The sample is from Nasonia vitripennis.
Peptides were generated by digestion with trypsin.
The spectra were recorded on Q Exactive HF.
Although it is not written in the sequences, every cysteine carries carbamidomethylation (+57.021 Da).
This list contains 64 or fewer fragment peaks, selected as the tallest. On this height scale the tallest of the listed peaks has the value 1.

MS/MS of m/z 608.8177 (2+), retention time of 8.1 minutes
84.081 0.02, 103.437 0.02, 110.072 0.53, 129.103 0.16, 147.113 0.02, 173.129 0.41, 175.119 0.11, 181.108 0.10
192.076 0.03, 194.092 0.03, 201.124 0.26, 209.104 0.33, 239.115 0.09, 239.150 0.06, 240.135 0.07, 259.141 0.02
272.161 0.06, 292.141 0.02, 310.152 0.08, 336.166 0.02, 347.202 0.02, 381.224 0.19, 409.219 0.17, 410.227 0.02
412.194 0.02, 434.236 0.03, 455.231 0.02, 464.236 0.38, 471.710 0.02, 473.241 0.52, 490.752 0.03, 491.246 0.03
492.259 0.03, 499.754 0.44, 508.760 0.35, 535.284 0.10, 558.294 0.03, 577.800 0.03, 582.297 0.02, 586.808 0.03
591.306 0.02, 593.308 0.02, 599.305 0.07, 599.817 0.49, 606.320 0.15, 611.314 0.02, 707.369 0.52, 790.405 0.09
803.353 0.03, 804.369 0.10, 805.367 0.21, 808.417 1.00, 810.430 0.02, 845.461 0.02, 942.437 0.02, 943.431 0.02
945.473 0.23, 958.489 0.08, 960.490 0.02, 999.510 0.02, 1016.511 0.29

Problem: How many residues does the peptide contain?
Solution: Residue count: 12.

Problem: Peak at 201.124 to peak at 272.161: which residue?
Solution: Gap of 71.037 observed, consistent with residue mass 71.037 for alanine (A).

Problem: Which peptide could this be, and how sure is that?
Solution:
- TVAHTTATSATR | firm

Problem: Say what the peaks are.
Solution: 808.417 -> y8, 110.072 -> H immonium, 707.369 -> y7, 473.241 -> y9(2+), 599.817 -> parent-18(2+), 499.754 -> y10-18(2+), 173.129 -> a2, 464.236 -> y9-18(2+), 508.760 -> y10(2+), 209.104 -> internal AH, 1016.511 -> y10, 201.124 -> b2, 945.473 -> y9, 381.224 -> a4, 409.219 -> b4, 606.320 -> y6, 175.119 -> y1, 535.284 -> y5, 181.108 -> internal AH-28, 239.115 -> internal HT, 790.405 -> y8-18, 310.152 -> internal AHT, 272.161 -> b3, 558.294 -> y11(2+), 492.259 -> b5-18, 434.236 -> y4, 347.202 -> y3, 259.141 -> y2-17, 611.314 -> b6, 593.308 -> b6-18, 292.141 -> internal AHT-18

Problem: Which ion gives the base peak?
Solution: The peak at m/z 808.417 is y8: the last 8 residues (TTATSATR), charge 1+.

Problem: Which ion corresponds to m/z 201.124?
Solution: The peak at m/z 201.124 is b2: the first 2 residues (TV), charge 1+.